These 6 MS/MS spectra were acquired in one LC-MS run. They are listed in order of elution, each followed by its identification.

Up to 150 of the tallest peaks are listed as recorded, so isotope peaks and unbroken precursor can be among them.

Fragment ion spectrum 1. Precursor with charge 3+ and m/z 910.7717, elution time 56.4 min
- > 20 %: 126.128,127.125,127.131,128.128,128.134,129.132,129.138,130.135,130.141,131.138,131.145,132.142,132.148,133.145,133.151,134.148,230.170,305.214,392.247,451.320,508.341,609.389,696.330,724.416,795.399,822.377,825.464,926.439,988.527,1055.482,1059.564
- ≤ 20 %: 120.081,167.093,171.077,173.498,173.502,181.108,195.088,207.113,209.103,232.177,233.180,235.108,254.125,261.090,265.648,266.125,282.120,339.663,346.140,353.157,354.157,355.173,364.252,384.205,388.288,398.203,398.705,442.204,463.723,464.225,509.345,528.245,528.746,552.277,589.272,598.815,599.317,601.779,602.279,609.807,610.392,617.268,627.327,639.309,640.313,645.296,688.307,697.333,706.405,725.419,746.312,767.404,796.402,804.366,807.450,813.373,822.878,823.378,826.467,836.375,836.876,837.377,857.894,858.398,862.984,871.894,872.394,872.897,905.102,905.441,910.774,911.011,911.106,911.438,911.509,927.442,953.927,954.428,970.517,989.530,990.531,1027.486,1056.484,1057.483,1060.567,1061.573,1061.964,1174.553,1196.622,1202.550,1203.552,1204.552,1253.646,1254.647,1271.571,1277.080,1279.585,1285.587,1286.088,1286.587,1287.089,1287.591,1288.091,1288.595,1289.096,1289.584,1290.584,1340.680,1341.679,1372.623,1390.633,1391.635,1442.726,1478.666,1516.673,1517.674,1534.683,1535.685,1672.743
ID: [TMTpro]-SC[Carbamidomethyl]SGVMEFSTSGHAYTDTGK[TMTpro]
Reliability: 99%
Elemental formula: C103[13C]14H182N26[15N]4O40S2
Matched intensity: 83%
Precursor neutral mass: 2729.293 Da
Identified fragments: 130.141 = tag reporter, 128.134 = tag reporter, 132.142 = tag reporter, 129.132 = tag reporter, 128.128 = tag reporter, 131.138 = tag reporter, 132.148 = tag reporter, 133.151 = tag reporter, 126.128 = tag reporter, 795.399 = b5+, 131.145 = tag reporter, 129.138 = tag reporter, 609.389 = y3+, 127.131 = tag reporter, 988.527 = y6+, 130.135 = tag reporter, 1055.482 = b7+, 825.464 = y5+, 133.145 = tag reporter, 134.148 = tag reporter, 508.341 = y2+, 1059.564 = y7+, 926.439 = b6+, 696.330 = b4+, 724.416 = y4+, 127.125 = tag reporter, 305.214 = intact tag, 451.320 = y1+, 392.247 = b1+, 836.375 = b13++, 1202.550 = b8+, 1056.484 = b7+ isotope, 836.876 = b13++ isotope, 796.402 = b5+ isotope, 989.530 = y6+ isotope, 167.093 = int(GH-CO), 767.404 = a5+, 826.467 = y5+ isotope, 209.103 = int(HA), 120.081 = F immonium, 1060.567 = y7+ isotope, 927.442 = b6+ isotope, 261.090 = int(ME), 1534.683 = b12+, 1535.685 = b12+ isotope, 195.088 = int(GH), 1203.552 = b8+ isotope, 610.392 = y3+ isotope, 871.894 = b14++, 911.106 = parent+++ isotope, 872.394 = b14++ isotope, 598.815 = y8++, 911.438 = parent+++ 2nd isotope, 725.419 = y4+ isotope, 266.125 = int(GHA), 1372.623 = b10-H2O+, 552.277 = b2+, 639.309 = b3+, 282.120 = int(SGH), 837.377 = b13++ 2nd isotope, 697.333 = b4+ isotope, 1174.553 = a8+, 181.108 = int(HA-CO), 1516.673 = b12-H2O+, 1517.674 = b12-H2O+ isotope, 1253.646 = y9+, 1340.680 = y10+, 1027.486 = a7+, 1196.622 = y8+, 1057.483 = b7+ 2nd isotope, 1271.571 = b9-H2O+, 353.157 = int(SGHA), 1390.633 = b10+, 990.531 = y6+ 2nd isotope, 599.317 = y8++ isotope, 509.345 = y2+ isotope, 1061.573 = y7+ 2nd isotope, 905.102 = parent-NH3+++, 1391.635 = b10+ isotope, 905.441 = parent-NH3+++ isotope, 910.774 = parent+++, 872.897 = b14++ 2nd isotope, 1204.552 = b8+ 2nd isotope, 1254.647 = y9+ isotope, 807.450 = y5-H2O+, 706.405 = y4-H2O+, 627.327 = y9++, 364.252 = a1+, 235.108 = int(FS), 970.517 = y6-H2O+, 1341.679 = y10+ isotope, 640.313 = b3+ isotope, 207.113 = int(FS-CO)

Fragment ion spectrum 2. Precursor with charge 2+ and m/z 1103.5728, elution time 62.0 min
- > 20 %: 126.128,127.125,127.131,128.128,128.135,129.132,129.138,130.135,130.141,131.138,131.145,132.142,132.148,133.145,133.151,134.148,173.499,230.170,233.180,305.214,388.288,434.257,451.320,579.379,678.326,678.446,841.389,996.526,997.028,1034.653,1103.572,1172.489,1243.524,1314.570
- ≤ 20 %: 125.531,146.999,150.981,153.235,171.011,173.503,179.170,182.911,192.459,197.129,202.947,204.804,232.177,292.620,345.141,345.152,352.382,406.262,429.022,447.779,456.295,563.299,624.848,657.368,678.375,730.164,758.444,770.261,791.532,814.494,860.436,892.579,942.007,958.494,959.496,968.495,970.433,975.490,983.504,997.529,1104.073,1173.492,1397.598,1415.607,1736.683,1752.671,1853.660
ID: [TMTpro]-EEDYESDAATIVQK[TMTpro]
Reliability: 99%
Elemental formula: C83[13C]14H154N18[15N]4O35
Matched intensity: 77%
Precursor neutral mass: 2205.131 Da
Identified fragments: 127.131 = tag reporter, 128.128 = tag reporter, 129.138 = tag reporter, 130.141 = tag reporter, 132.148 = tag reporter, 126.128 = tag reporter, 133.145 = tag reporter, 127.125 = tag reporter, 128.135 = tag reporter, 131.138 = tag reporter, 129.132 = tag reporter, 131.145 = tag reporter, 132.142 = tag reporter, 133.151 = tag reporter, 134.148 = tag reporter, 130.135 = tag reporter, 678.326 = b3+, 451.320 = y1+, 579.379 = y2+, 1172.489 = b7+, 678.446 = y3+, 1103.572 = parent++, 434.257 = b1+, 305.214 = intact tag, 1314.570 = b9+, 1034.653 = y7+, 1243.524 = b8+, 841.389 = b4+, 892.579 = y5+, 791.532 = y4+, 1104.073 = parent++ isotope, 1173.492 = b7+ isotope, 563.299 = b2+, 1397.598 = b10-H2O+, 345.141 = int(SDAA), 1415.607 = b10+, 406.262 = a1+, 970.433 = b5+

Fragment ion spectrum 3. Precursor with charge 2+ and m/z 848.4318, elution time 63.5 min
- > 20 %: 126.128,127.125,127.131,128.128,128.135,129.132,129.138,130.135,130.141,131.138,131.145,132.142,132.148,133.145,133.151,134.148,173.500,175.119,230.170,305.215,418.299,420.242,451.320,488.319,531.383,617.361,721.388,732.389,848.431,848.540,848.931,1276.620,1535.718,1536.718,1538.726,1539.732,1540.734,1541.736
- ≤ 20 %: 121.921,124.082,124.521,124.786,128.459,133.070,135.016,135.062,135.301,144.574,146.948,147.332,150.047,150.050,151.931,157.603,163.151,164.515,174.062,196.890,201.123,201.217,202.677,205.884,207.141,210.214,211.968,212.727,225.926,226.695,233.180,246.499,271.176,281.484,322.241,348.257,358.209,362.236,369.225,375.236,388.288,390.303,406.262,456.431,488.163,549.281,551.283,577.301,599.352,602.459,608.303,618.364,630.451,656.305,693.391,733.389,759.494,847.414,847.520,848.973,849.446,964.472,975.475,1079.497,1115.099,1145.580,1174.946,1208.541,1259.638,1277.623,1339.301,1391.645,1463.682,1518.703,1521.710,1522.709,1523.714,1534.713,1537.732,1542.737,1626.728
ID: [TMTpro]-DMGIQDDELSLR
Reliability: 99%
Elemental formula: C64[13C]7H119N17[15N]2O26S
Matched intensity: 69%
Precursor neutral mass: 1694.849 Da
Identified fragments: 128.135 = tag reporter, 127.125 = tag reporter, 131.138 = tag reporter, 131.145 = tag reporter, 129.132 = tag reporter, 848.431 = parent++, 133.145 = tag reporter, 130.141 = tag reporter, 128.128 = tag reporter, 132.148 = tag reporter, 132.142 = tag reporter, 129.138 = tag reporter, 130.135 = tag reporter, 127.131 = tag reporter, 126.128 = tag reporter, 617.361 = y5+, 133.151 = tag reporter, 134.148 = tag reporter, 848.931 = parent++ isotope, 732.389 = y6+, 175.119 = y1+, 1276.620 = y11+, 420.242 = b1+, 305.215 = intact tag, 721.388 = b4+, 488.319 = y4+, 1208.541 = b8+, 608.303 = b3+, 1079.497 = b7+, 1277.623 = y11+ isotope, 964.472 = b6+, 618.364 = y5+ isotope, 599.352 = y5-H2O+, 358.209 = y3-NH3+, 693.391 = a4+, 551.283 = b2+, 375.236 = y3+, 733.389 = y6+ isotope, 488.163 = int(QDDE), 1391.645 = b10-NH3+, 1145.580 = y10+, 975.475 = y8+, 271.176 = y2-NH3+

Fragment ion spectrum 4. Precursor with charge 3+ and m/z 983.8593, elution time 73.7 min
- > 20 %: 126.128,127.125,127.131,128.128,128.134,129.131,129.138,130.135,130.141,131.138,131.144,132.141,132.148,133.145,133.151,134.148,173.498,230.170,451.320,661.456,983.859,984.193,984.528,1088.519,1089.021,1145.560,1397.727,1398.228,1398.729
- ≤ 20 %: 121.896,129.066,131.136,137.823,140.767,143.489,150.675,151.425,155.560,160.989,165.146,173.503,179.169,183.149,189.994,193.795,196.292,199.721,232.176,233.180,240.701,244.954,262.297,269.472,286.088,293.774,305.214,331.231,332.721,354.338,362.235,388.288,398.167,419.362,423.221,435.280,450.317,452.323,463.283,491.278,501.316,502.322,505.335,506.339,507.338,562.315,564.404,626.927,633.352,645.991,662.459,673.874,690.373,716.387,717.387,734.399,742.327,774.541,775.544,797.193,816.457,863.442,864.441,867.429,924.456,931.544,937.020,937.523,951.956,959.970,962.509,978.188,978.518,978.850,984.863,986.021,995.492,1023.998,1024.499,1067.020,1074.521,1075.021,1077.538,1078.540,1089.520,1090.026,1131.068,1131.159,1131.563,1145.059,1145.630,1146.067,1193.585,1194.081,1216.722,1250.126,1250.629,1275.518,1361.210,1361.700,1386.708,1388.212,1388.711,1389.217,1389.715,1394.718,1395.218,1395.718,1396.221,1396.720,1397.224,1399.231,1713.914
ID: [TMTpro]-GEAATEVDLEREENAQELPIK[TMTpro]
Reliability: 99%
Elemental formula: C114[13C]14H211N29[15N]4O45
Matched intensity: 77%
Precursor neutral mass: 2948.556 Da
Identified fragments: 984.193 = parent+++ isotope, 661.456 = y3+, 128.134 = tag reporter, 133.151 = tag reporter, 130.141 = tag reporter, 128.128 = tag reporter, 129.138 = tag reporter, 984.528 = parent+++ 2nd isotope, 131.144 = tag reporter, 451.320 = y1+, 129.131 = tag reporter, 130.135 = tag reporter, 131.138 = tag reporter, 126.128 = tag reporter, 127.131 = tag reporter, 127.125 = tag reporter, 983.859 = parent+++, 132.141 = tag reporter, 133.145 = tag reporter, 132.148 = tag reporter, 134.148 = tag reporter, 1089.021 = b17++ isotope, 1088.519 = b17++, 1145.560 = b18++ isotope, 662.459 = y3+ isotope, 937.523 = y13++ isotope, 305.214 = intact tag, 491.278 = b2+, 1077.538 = b8+, 937.020 = y13++, 863.442 = b6+, 774.541 = y4+, 1145.059 = b18++, 1023.998 = b16++, 452.323 = y1+ isotope, 1024.499 = b16++ isotope, 1078.540 = b8+ isotope, 1089.520 = b17++ 2nd isotope, 633.352 = b4+, 1250.629 = b20++ isotope, 984.863 = parent+++ 3rd isotope, 362.235 = b1+, 775.544 = y4+ isotope, 734.399 = b5+, 562.315 = b3+, 564.404 = y2+, 959.970 = b15++, 924.456 = b14++, 962.509 = b7+, 867.429 = b13++, 463.283 = a2+, 1146.067 = b18++ 2nd isotope, 978.518 = parent-NH3+++ isotope, 1193.585 = b19++, 1250.126 = b20++, 716.387 = b5-H2O+, 864.441 = b6+ isotope, 978.850 = parent-NH3+++ 2nd isotope, 1216.722 = y8+, 978.188 = parent-NH3+++, 986.021 = y14-NH3++, 1090.026 = b17++ 3rd isotope, 331.231 = y3++, 131.136 = tag reporter, 1194.081 = b19++ isotope, 717.387 = b5-H2O+ isotope

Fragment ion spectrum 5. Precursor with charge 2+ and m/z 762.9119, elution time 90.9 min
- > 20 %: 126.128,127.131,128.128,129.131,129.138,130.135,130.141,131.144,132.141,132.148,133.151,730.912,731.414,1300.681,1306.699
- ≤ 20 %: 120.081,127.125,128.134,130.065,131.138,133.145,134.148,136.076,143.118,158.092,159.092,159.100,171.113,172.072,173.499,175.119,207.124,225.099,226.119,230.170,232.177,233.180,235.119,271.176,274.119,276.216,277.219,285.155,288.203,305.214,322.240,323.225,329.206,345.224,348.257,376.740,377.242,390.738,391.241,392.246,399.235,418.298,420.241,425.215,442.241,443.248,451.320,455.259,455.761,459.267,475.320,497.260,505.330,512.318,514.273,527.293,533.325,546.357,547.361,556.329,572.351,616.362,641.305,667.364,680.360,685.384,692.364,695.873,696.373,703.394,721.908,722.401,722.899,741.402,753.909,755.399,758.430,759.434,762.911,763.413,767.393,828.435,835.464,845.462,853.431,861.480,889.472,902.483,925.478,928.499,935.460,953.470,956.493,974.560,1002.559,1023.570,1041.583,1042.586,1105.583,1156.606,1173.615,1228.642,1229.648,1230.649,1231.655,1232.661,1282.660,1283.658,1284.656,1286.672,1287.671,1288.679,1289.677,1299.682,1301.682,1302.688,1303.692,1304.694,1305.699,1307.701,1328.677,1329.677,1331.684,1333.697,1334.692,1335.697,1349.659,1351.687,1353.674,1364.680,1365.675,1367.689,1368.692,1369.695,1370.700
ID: [TMTpro]-DLM[Oxidation]SWINGIR
Reliability: 99%
Elemental formula: C61[13C]7H110N16[15N]2O19S
Matched intensity: 70%
Precursor neutral mass: 1523.809 Da
Identified fragments: 730.912 = parent-CH4SO++, 130.141 = tag reporter, 131.144 = tag reporter, 731.414 = parent-CH4SO++ isotope, 133.151 = tag reporter, 128.128 = tag reporter, 127.131 = tag reporter, 129.131 = tag reporter, 126.128 = tag reporter, 132.141 = tag reporter, 130.135 = tag reporter, 129.138 = tag reporter, 132.148 = tag reporter, 134.148 = tag reporter, 1041.583 = y9-CH4SO+, 128.134 = tag reporter, 127.125 = tag reporter, 131.138 = tag reporter, 175.119 = y1+, 420.241 = b1+, 133.145 = tag reporter, 762.911 = parent++, 392.246 = a1+, 758.430 = y6+, 442.241 = y4-NH3+, 159.092 = W immonium, 505.330 = a2+, 1042.586 = y9-CH4SO+ isotope, 845.462 = y7+, 763.413 = parent++ isotope, 533.325 = b2+, 305.214 = intact tag, 928.499 = y8-CH4SO+, 703.394 = b4-CH4SO+, 889.472 = b5-CH4SO+, 459.267 = y4+, 345.224 = y3+, 767.393 = b4+, 158.092 = y1-NH3+, 616.362 = b3-CH4SO+, 680.360 = b3+, 572.351 = y5+, 1105.583 = y9+, 285.155 = int(ING), 953.470 = b5+, 753.909 = parent-H2O++, 1173.615 = b8-CH4SO+, 271.176 = y2-NH3+, 828.435 = y7-NH3+, 288.203 = y2+, 443.248 = y4-NH3+ isotope, 759.434 = y6+ isotope, 1002.559 = b6-CH4SO+, 935.460 = b5-H2O+, 925.478 = a5+, 741.402 = y6-NH3+

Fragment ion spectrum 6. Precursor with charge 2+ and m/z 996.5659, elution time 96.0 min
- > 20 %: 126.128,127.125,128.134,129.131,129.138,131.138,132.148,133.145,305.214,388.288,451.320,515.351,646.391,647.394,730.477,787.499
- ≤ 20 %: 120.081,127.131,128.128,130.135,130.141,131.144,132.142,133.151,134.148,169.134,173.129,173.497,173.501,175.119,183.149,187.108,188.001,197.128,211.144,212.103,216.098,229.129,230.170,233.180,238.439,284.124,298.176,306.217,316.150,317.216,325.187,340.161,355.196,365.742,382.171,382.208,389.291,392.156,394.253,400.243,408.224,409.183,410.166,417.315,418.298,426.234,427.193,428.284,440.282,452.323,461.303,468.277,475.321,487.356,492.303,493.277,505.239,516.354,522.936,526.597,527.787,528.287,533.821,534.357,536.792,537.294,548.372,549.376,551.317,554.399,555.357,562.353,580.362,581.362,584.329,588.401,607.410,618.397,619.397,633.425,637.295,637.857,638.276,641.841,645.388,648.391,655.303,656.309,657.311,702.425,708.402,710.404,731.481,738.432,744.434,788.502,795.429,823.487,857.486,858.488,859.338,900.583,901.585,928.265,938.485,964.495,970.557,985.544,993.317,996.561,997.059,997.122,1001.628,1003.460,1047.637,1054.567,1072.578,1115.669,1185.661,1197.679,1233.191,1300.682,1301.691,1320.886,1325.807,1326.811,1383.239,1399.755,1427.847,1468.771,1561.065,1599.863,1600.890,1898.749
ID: [TMTpro]-YIELFLNSC[Carbamidomethyl]PK[TMTpro]
Reliability: 90%
Elemental formula: C80[13C]14H148N16[15N]4O24S
Matched intensity: 37%
Precursor neutral mass: 1991.117 Da
Identified fragments: 127.125 = tag reporter, 131.138 = tag reporter, 132.148 = tag reporter, 129.138 = tag reporter, 305.214 = intact tag, 126.128 = tag reporter, 128.134 = tag reporter, 451.320 = y1+, 133.145 = tag reporter, 129.131 = tag reporter, 130.141 = tag reporter, 128.128 = tag reporter, 133.151 = tag reporter, 127.131 = tag reporter, 132.142 = tag reporter, 131.144 = tag reporter, 130.135 = tag reporter, 134.148 = tag reporter, 548.372 = y2+, 997.059 = parent++ isotope, 468.277 = b1+, 710.404 = b3+, 996.561 = parent++, 581.362 = b2+, 823.487 = b4+, 306.217 = intact tag isotope, 452.323 = y1+ isotope, 970.557 = b5+, 440.282 = a1+, 708.402 = y3+, 120.081 = F immonium, 795.429 = y4+, 1197.679 = b7+, 549.376 = y2+ isotope

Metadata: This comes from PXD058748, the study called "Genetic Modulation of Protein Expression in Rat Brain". The sample was sourced from Rattus norvegicus. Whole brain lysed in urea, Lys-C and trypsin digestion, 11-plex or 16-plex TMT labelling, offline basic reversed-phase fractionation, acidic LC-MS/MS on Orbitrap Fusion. The proteins underwent trypsin digestion. The instrument in this experiment was Orbitrap Fusion; ions were fragmented by HCD.